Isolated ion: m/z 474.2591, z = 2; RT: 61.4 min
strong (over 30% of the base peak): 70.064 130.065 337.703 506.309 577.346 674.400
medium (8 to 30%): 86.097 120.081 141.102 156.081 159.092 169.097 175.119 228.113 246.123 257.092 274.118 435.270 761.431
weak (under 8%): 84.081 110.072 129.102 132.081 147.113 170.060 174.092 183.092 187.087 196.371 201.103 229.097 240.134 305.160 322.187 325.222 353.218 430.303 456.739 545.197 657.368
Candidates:
1. WSPAALFR - almost certain
Chemical formula: C46H66N12O10; Monoisotopic mass: 946.5025 Da; Precursor error: +1.2 ppm; Backbone bonds with an ion: 7 of 7; From protein: Mesaconyl-C4 CoA hydratase (SMACR_00285, A0A8S9A5T9); Position in protein: 263-270; Organism: Sordaria macrospora; Order not fixed by the main ion series: none
Explained peaks: 70.064 immonium P; 86.097 immonium L/I; 120.081 immonium F; 141.102 internal-PA-CO; 159.092 immonium W; 169.097 internal-PA; 175.119 y1; 240.134 internal-PAA; 246.123 a2; 274.118 b2; 305.160 y2-NH3; 322.187 y2; 337.703 y6 2+; 353.218 internal-PAAL; 435.270 y3; 506.309 y4; 577.346 y5; 657.368 y6-NH3; 674.400 y6; 761.431 y7

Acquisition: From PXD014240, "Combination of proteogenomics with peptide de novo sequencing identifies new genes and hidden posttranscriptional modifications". The biological material was derived from Sordaria macrospora. Conditions of this sample: strain: R19027 (wild type); genotype: wild type; genome: PRJNA391581; material: mycelium; time: 7 days; medium: BMM liquid medium; method: trypsin digestion, pH 8. Proteins were digested with trypsin.